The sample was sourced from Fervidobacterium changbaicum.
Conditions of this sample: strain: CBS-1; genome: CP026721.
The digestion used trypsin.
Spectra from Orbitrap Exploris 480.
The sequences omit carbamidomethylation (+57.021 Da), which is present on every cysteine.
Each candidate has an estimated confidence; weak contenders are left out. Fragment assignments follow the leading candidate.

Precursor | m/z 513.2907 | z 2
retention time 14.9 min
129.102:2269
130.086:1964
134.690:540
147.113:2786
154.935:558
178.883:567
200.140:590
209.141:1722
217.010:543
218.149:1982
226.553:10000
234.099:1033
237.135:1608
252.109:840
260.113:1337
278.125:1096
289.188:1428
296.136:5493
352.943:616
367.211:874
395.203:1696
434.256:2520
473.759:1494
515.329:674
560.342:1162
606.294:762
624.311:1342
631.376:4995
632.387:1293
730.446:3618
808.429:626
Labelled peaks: y1-18 129.10, y1-17 130.09, y1 147.11, y2-18 200.14, int. HV-28 209.14, y2 218.15, int. HV 237.14, b3-18 278.13, y3 289.19, b3 296.14, a4 367.21, b4 395.20, y9^2+ 434.26, y6 560.34, b7-18 606.29, b7 624.31, y7 631.38, y8 730.45, b9 808.43
Putative peptide: GTHVAGTIAAK (prob. 0.99)
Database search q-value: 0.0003; Measured neutral mass: 1024.567 Da; Cleavage: one end was not made by the enzyme; Residues the ladder does not order: G1-T2, G6-T7